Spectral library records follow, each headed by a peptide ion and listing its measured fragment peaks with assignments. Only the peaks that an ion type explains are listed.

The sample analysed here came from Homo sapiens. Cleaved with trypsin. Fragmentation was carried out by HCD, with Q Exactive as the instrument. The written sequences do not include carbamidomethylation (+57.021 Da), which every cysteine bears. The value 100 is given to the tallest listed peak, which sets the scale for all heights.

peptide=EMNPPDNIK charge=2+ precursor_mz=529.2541
84.045(28) = imm. E-H2O;84.081(58) = imm. K-NH3;86.097(100) = imm. L/I;87.056(26) = imm. N;102.055(25) = a1;
104.053(17) = imm. M;129.102(50) = y1-H2O;130.086(20) = y1-NH3;147.112(35) = y1;233.095(45) = a2;
243.079(14) = b2-H2O;261.090(13) = b2;327.130(17) = int PDN;342.189(37) = y6++;357.122(14) = b3-H2O;
424.180(12) = int NPPD;586.318(51) = y5;683.371(87) = y6;797.416(13) = y7
Confidence: confident

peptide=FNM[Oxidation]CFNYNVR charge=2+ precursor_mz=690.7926
120.080(100) = imm. F;136.075(32) = imm. Y;158.091(5) = y1-NH3;175.118(30) = y1;245.091(8) = b2-NH3;
262.084(7) = int NM[Oxidation];262.117(16) = b2;274.184(6) = y2;345.154(13) = b3-CH4SO;388.228(14) = y3;
409.152(8) = b3;551.290(17) = y4;648.305(8) = y5-NH3;665.334(32) = y5;812.399(37) = y6;
972.431(39) = y7;1055.472(16) = y8-CH4SO
Confidence: confident

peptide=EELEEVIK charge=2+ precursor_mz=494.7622
72.081(26) = imm. V;84.044(19) = imm. E-H2O;84.081(12) = imm. K-NH3;86.097(100) = imm. L/I;101.107(4) = imm. K;
102.055(15) = a1;129.102(18) = y1-H2O;130.086(10) = y1-NH3;147.113(23) = y1;201.123(9) = int EV-CO;
215.138(10) = int EL-CO;229.117(4) = int EV;231.097(10) = a2;241.081(11) = b2-H2O;243.132(7) = int EL;
259.092(12) = b2;260.196(15) = y2;358.159(6) = int EEV;359.266(4) = y3;372.175(7) = b3;
471.247(5) = int LEEV;488.303(8) = y4;599.336(4) = y5-H2O;617.349(13) = y5;730.425(12) = y6
Confidence: confident

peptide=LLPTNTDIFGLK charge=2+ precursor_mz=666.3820
120.080(71) = imm. F;129.102(36) = y1-H2O;130.086(22) = y1-NH3;143.117(14) = int GL-CO;147.112(36) = y1;
171.112(71) = int GL;181.096(14) = int PT-H2O;199.107(46) = int PT;199.180(100) = a2;201.122(28) = int DI-CO;
216.097(20) = int TN;227.174(25) = b2;229.117(15) = int DI;260.196(12) = y2;295.138(16) = int PTN-H2O;
313.150(10) = int PTN;317.217(26) = y3;414.198(10) = int PTNT;444.206(10) = int NTDI;464.286(51) = y4;
529.221(30) = int PTNTD;544.787(17) = y10-NH3++;553.294(63) = y10++;577.367(30) = y5;692.386(12) = y6;
793.445(30) = y7;890.450(12) = y8-NH3;907.483(77) = y8;991.494(14) = y9-NH3;1008.534(95) = y9;
1105.583(74) = y10
Confidence: confident

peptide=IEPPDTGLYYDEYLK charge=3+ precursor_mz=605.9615
129.101(20) = y1-H2O;130.085(10) = y1-NH3;136.075(100) = imm. Y;147.111(19) = y1;215.138(26) = a2;
260.195(14) = y2;310.138(13) = int PPD;408.138(17) = int YDE;423.257(12) = y3;468.205(16) = int PPDTG;
552.306(9) = y4;571.198(9) = int YYDE;581.290(20) = int PPDTGL;667.332(26) = y5;710.332(17) = b7;
823.408(8) = b8;830.395(30) = y6;993.455(13) = y7
Confidence: confident